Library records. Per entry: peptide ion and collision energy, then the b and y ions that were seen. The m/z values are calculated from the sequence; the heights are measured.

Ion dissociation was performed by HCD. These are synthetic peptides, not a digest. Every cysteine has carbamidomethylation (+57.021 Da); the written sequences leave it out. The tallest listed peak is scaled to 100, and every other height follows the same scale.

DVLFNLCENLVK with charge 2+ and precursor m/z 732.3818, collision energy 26
147.113 [31] y1
215.103 [79] b2
246.181 [6] y2
328.187 [75] b3
473.308 [9] y4
475.255 [18] b4
568.792 [7] y9^2
589.298 [6] b5
602.351 [9] y5
625.334 [33] y10^2
702.382 [8] b6
762.381 [57] y6
875.466 [45] y7
989.508 [100] y8
1136.577 [82] y9
1249.661 [28] y10

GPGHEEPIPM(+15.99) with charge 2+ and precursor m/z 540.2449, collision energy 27
155.081 [1] b2
166.053 [7] y1
263.106 [100] y2
349.162 [1] b4
352.654 [1] b7^2
376.190 [1] y3
409.196 [1] b8^2
457.722 [1] b9^2
473.243 [1] y4
478.204 [3] b5
607.247 [7] b6
704.300 [2] b7
817.384 [52] b8

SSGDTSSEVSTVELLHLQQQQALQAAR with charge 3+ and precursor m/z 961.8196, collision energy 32
175.071 [52] b2
175.119 [30] y1
232.093 [10] b3
246.156 [15] y2
317.193 [29] y3
347.120 [46] b4
443.249 [6] y8^2
445.252 [29] y4
448.167 [34] b5
507.278 [2] y9^2
535.199 [13] b6
558.336 [25] y5
622.231 [4] b7
627.849 [2] y11^2
629.373 [31] y6
696.379 [62] y12^2
751.274 [11] b8
752.921 [18] y13^2
757.432 [31] y7
809.463 [21] y14^2
850.342 [6] b9
873.984 [29] y15^2
885.490 [35] y8
923.518 [20] y16^2
974.042 [28] y17^2
1013.549 [52] y9
1017.558 [94] y18^2
1067.092 [54] y19^2
1131.614 [26] y20^2
1141.607 [100] y10
1175.130 [43] y21^2
1218.646 [49] y22^2
1254.691 [86] y11
1269.170 [18] y23^2
1326.683 [4] y24^2
1355.194 [6] y25^2
1391.750 [94] y12
1398.710 [2] y26^2
1504.834 [30] y13
1617.918 [12] y14
1746.961 [14] y15
1846.029 [2] y16
1947.077 [2] y17

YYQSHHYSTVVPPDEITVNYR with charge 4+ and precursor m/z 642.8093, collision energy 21
175.119 [1] y1
276.150 [2] y4^2
326.674 [14] y5^2
338.182 [3] y2
383.216 [10] y6^2
447.738 [2] y7^2
452.225 [28] y3
488.230 [3] b12^3
533.722 [1] b8^2
551.294 [39] y4
553.777 [1] y9^2
558.923 [1] b14^3
584.246 [3] b9^2
601.937 [8] b15^3
602.304 [29] y10^2
633.781 [23] b10^2
639.632 [3] b16^3
652.341 [100] y5
673.315 [17] b17^3
683.315 [90] b11^2
731.841 [7] b12^2
765.425 [13] y6
780.367 [1] b13^2
837.881 [18] b14^2
894.468 [4] y7
902.402 [91] b15^2
958.944 [10] b16^2
979.406 [1] b7
1009.468 [6] b17^2
1009.495 [6] y8
1106.548 [4] y9
1266.554 [2] b10
1365.622 [22] b11

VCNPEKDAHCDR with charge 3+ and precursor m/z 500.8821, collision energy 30
175.119 [19] y1
260.106 [33] b2
294.121 [9] y4^2
329.640 [23] y5^2
450.177 [15] y3
451.201 [17] y7^2
564.249 [100] y9^2
587.235 [10] y4
621.270 [66] y10^2
658.273 [15] y5
701.285 [55] y11^2
773.299 [21] y6
843.367 [5] b7
901.394 [14] y7
1127.490 [6] y9

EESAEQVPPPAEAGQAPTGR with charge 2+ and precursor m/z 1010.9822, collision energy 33
259.092 [3] b2
346.124 [2] b3
417.162 [3] b4
430.241 [3] y4
501.278 [2] y5
527.767 [1] y11^2
546.204 [3] b5
576.294 [8] y12^2
624.820 [18] y13^2
629.337 [1] y6
674.263 [6] b6
686.358 [1] y7
757.395 [3] y8
773.331 [7] b7
886.438 [1] y9
957.475 [1] y10
1054.528 [5] y11
1151.580 [7] y12
1248.633 [100] y13
1347.702 [4] y14
1475.760 [1] y15

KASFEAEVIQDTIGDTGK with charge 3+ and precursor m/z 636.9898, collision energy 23
147.113 [2] y1
200.139 [1] b2
204.134 [3] y2
287.171 [1] b3
295.661 [1] y6^2
305.182 [7] y3
346.185 [3] y7^2
382.185 [6] b7^2
403.698 [1] y8^2
420.209 [6] y4
431.719 [18] b8^2
434.240 [1] b4
467.727 [20] y9^2
477.230 [44] y5
488.261 [15] b9^2
524.269 [17] y10^2
552.290 [8] b10^2
563.282 [4] b5
573.804 [2] y11^2
590.314 [24] y6
609.804 [9] b11^2
634.320 [6] b6
638.325 [2] y12^2
660.328 [17] b12^2
691.362 [23] y7
738.365 [1] y14^2
745.380 [2] b14^2
763.362 [38] b7
806.389 [62] y8
853.418 [1] b16^2
862.430 [100] b8
934.448 [53] y9
975.515 [35] b9
1047.532 [10] y10
1103.573 [4] b10
1146.600 [1] y11
1218.600 [2] b11
1319.648 [1] b12

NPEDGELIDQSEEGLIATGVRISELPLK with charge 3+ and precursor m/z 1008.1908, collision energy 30
147.113 [24] y1
212.103 [25] b2
260.197 [4] y2
341.146 [26] b3
357.250 [71] y3
456.173 [17] b4
470.334 [27] y4
513.194 [5] b5
642.237 [35] b6
642.388 [14] y12^2
698.930 [10] y13^2
755.321 [26] b7
783.983 [14] y15^2
799.492 [4] y7
848.504 [18] y16^2
868.405 [12] b8
913.025 [16] y17^2
956.541 [42] y18^2
1020.570 [39] y19^2
1054.662 [11] y9
1078.084 [100] y20^2
1111.683 [5] y10
1134.626 [72] y21^2
1191.168 [42] y22^2
1212.731 [16] y11
1255.689 [5] y23^2
1283.768 [35] y12
1284.200 [22] y24^2
1341.714 [42] y25^2
1396.852 [19] y13
1406.235 [5] y26^2
1566.958 [7] y15

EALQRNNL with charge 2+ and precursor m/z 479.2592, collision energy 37
132.102 [16] y1
201.087 [33] b2
246.145 [3] y2
360.188 [1] y3
379.219 [1] y6^2
516.289 [44] y4
598.331 [9] b5
644.347 [100] y5
712.374 [6] b6
757.432 [60] y6
826.417 [7] b7
828.469 [15] y7